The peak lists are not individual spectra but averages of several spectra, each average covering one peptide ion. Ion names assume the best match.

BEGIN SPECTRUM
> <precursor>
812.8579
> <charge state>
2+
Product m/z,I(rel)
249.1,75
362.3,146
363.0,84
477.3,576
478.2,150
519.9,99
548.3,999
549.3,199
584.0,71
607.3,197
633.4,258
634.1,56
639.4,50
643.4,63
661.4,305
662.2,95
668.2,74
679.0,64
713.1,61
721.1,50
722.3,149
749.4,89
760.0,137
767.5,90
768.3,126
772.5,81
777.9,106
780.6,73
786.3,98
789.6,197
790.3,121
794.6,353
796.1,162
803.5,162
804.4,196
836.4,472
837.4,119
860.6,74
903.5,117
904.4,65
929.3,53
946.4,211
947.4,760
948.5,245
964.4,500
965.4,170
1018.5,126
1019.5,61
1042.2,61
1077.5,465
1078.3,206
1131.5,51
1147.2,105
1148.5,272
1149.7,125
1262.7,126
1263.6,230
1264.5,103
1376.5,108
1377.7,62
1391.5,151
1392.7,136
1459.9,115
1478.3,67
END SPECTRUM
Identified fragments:
- y5, 607.3
- y6, 722.3
- y7, 836.4
- y8, 964.4
- y9, 1077.5
- y10, 1148.5
- y11, 1263.6
- b2, 249.1
- b3, 362.3
- b4, 477.3
- b5, 548.3
- b6, 661.4
- b8, 903.5
- b9, 1018.5
- b11, 1262.7
- b12, 1391.5
- y8-H2O, 946.4
- y8-NH3, 947.4
- y10-NH3, 1131.5
- b6-H2O, 643.4
- b7-NH3, 772.5
- a6, 633.4
- b5 iso1, 549.3
- y7 iso1, 837.4
- b8 iso1, 904.4
- y8-NH3 iso1, 948.5
- y8 iso1, 965.4
- b9 iso1, 1019.5
- y9 iso1, 1078.3
- y10 iso1, 1149.7
- y11 iso1, 1264.5
- b12 iso1, 1392.7
Sequence: Q(-17.03)HLDAIQNDEDESK (99%)
Mods: cyclisation to pyroglutamate on Q1
Theoretical neutral mass: 1623.7013 Da
Protein's organism: Schizosaccharomyces pombe
Order not shown by the fragments: Q1-H2, E10-D11, S13-K14

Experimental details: Sample from Schizosaccharomyces pombe. The data were collected using CID fragmentation. The fragment scans are low resolution (about ±0.5 m/z).